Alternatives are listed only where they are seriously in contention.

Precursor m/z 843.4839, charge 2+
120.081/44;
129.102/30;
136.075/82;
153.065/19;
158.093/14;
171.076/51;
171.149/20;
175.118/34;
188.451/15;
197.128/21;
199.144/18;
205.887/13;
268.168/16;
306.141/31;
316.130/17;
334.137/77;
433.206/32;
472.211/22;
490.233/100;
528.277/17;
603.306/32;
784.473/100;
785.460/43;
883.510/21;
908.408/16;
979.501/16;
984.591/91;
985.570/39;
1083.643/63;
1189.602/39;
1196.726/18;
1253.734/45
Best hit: (+42.01)-AGYVGLVTVPVATLAGR
Certainty: 85%
Elemental formula: C77H128N20O22 | Theoretical neutral mass: 1684.9512 Da | Error: +1.2 ppm | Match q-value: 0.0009 | Precursor neutral mass: 1684.953 Da
Fragment assignments: 175.118 [y1] | 784.473 [y8] | 984.591 [y10] | 1083.643 [y11] | 1196.726 [y12] | 1253.734 [y13] | 171.076 [b2] | 334.137 [b3] | 433.206 [b4] | 490.233 [b5] | 603.306 [b6] | 158.093 [y1-17] | 153.065 [b2-18] | 316.130 [b3-18] | 472.211 [b5-18] | 306.141 [a3] | 197.128 [int(VP)] | 136.075 [imm Y]

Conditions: The sample was prepared from Mus musculus. The sample was digested using trypsin. Tandem mass spectra were obtained on LTQ Orbitrap Velos by means of HCD fragmentation.